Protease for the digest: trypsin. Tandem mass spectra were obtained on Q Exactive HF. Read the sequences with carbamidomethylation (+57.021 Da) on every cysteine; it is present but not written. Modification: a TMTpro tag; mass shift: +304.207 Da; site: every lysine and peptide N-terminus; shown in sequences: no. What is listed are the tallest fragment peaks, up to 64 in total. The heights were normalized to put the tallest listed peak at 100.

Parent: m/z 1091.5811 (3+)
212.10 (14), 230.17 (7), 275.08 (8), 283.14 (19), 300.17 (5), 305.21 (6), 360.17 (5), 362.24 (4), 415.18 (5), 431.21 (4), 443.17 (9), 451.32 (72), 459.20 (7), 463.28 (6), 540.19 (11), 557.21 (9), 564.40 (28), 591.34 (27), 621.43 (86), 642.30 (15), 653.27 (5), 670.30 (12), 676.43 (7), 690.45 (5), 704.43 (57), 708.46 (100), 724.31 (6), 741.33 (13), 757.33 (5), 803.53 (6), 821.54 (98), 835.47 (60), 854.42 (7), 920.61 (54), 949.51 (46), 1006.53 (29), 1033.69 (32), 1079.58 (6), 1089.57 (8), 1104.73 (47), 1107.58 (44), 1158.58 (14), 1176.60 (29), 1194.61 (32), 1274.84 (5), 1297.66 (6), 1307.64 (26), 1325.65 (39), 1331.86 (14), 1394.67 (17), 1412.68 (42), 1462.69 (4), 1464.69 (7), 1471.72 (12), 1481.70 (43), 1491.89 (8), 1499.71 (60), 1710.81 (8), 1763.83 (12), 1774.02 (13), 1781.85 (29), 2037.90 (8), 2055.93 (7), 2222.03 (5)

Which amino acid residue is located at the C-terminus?
K = lysine.

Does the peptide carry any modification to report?
No.

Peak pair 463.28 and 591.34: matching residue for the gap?
The step is 128.06; glutamine (Q) has residue mass 128.06 and matches it.

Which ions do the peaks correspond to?
451.32 → y1 +K
564.40 → y2 +L
621.43 → y3 +G
708.46 → y4 +S
821.54 → y5 +L
920.61 → y6 +V
1033.69 → y7 +L
1104.73 → y8 +A
1274.84 → y10 +GI
1331.86 → y11 +G
1491.89 → y12 +C
1774.02 → y15 +PNA
362.24 → b1 +G
463.28 → b2 +T
591.34 → b3 +Q
704.43 → b4 +L
835.47 → b5 +M
949.51 → b6 +N
1006.53 → b7 +G
1107.58 → b8 +T
1194.61 → b9 +S
1325.65 → b10 +M
1412.68 → b11 +S
1499.71 → b12 +S
1710.81 → b14 +PN
1781.85 → b15 +A
2055.93 → b18 +CGG
690.45 → y4-H2O
803.53 → y5-H2O
1089.57 → b8-H2O
1176.60 → b9-H2O
1307.64 → b10-H2O
1394.67 → b11-H2O
1481.70 → b12-H2O
1763.83 → b15-H2O
2037.90 → b18-H2O
2222.03 → b20-H2O
676.43 → a4
1079.58 → a8
1297.66 → a10
1471.72 → a12
212.10 → PN internal
275.08 → CGG internal
283.14 → PNA internal
443.17 → PNAC internal
557.21 → PNACGG internal
305.21 → intact tag

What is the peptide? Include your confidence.
GTQLMNGTSMSSPNACGGIALVLSGLK
Match confidence: 0.99

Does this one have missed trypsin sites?
No, none.